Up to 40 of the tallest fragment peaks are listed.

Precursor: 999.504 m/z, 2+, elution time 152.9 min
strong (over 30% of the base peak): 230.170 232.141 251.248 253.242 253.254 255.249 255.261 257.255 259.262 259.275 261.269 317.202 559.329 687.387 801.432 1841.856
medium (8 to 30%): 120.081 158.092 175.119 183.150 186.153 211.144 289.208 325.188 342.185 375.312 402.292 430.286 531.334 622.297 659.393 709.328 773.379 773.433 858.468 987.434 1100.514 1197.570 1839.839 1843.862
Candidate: [TMT6plex]-SLEQNPLMFSFQDGR [0.99]
Chemical formula: C85[13C]4H137N22[15N]O27S
Calculated monoisotopic mass: 1996.9880 Da
Share of listed intensity explained: 48%
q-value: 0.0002
Peak annotations: 120.081 -> imm(F), 158.092 -> y1-NH3, 175.119 -> y1, 230.170 -> whole tag, 232.141 -> y2, 289.208 -> a1, 317.202 -> b1, 325.188 -> int(NPL), 342.185 -> int(PLM), 402.292 -> a2, 430.286 -> b2, 531.334 -> a3, 559.329 -> b3, 622.297 -> y5, 659.393 -> a4, 687.387 -> b4, 709.328 -> y6, 773.433 -> a5, 801.432 -> b5, 987.434 -> y8, 1100.514 -> y9, 1197.570 -> y10

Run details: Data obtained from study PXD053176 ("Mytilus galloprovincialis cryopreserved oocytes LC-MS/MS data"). Sampled organism(s): Mytilus galloprovincialis. enzyme=trypsin. Instrument of acquisition: LTQ Orbitrap Elite.